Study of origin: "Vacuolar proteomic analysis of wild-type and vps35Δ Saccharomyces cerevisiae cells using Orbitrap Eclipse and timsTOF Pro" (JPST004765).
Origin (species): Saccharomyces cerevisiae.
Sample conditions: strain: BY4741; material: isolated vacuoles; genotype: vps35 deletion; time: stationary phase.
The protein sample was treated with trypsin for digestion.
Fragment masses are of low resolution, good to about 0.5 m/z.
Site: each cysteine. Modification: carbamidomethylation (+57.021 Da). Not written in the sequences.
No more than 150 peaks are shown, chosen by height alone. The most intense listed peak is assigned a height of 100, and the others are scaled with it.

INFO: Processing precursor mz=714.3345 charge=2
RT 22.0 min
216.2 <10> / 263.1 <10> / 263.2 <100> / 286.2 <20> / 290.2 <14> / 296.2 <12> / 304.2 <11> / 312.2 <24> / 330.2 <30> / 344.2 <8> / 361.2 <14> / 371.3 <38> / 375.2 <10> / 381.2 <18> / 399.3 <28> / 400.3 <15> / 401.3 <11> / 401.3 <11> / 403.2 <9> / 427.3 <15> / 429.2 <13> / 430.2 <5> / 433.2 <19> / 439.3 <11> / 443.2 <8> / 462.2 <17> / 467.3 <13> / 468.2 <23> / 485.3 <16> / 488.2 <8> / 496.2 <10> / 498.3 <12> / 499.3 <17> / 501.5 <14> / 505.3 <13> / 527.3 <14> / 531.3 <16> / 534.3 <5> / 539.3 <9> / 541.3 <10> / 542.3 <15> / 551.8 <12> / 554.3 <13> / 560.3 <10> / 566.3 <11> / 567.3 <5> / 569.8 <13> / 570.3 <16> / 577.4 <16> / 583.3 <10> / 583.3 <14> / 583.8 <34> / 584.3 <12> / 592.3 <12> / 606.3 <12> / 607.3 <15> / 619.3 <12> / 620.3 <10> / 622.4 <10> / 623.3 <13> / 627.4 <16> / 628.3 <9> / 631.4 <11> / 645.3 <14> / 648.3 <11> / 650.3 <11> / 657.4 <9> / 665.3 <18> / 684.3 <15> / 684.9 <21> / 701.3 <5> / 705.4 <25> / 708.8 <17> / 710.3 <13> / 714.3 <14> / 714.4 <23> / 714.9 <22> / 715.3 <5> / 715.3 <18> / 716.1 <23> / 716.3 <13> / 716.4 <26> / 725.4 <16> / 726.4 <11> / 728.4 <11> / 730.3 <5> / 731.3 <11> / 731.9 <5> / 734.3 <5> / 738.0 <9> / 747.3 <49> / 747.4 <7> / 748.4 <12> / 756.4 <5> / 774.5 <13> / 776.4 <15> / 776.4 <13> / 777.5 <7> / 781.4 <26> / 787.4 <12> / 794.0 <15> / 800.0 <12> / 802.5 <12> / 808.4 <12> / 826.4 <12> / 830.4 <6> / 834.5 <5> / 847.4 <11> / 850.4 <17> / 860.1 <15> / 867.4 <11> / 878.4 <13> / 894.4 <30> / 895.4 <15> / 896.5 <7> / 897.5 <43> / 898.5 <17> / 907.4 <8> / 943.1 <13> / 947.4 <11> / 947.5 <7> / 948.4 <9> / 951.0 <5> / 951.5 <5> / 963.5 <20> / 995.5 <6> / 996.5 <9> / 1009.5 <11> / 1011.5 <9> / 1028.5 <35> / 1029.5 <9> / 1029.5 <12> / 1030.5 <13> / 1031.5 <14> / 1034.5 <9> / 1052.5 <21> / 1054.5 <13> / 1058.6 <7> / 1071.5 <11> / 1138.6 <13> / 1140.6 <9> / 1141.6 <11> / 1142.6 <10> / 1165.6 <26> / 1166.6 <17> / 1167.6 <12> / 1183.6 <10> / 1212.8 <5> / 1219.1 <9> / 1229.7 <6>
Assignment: SSHSNAYFTGLPF
Certainty: 0.99
Molecular formula: C66H90N16O20; Monoisotopic mass: 1426.6517 Da; Explained intensity: 22%; Backbone bonds with an ion: 7 of 12; Species: Saccharomyces cerevisiae; Measured neutral mass: 1426.654 Da
Labelled peaks: 263.2 y2 | 312.2 b3 | 371.3 a4 | 381.2 b4-H2O | 399.3 b4 | 433.2 y4 | 485.3 a5 | 496.2 b5-NH3 | 534.3 y5 | 705.4 prec-H2O^2+ | 730.3 b7-NH3 | 747.3 b7 | 894.4 b8 | 895.4 b8 13C | 995.5 b9 | 1029.5 y9 | 1034.5 b10-H2O | 1052.5 b10 | 1165.6 b11 | 1166.6 b11 13C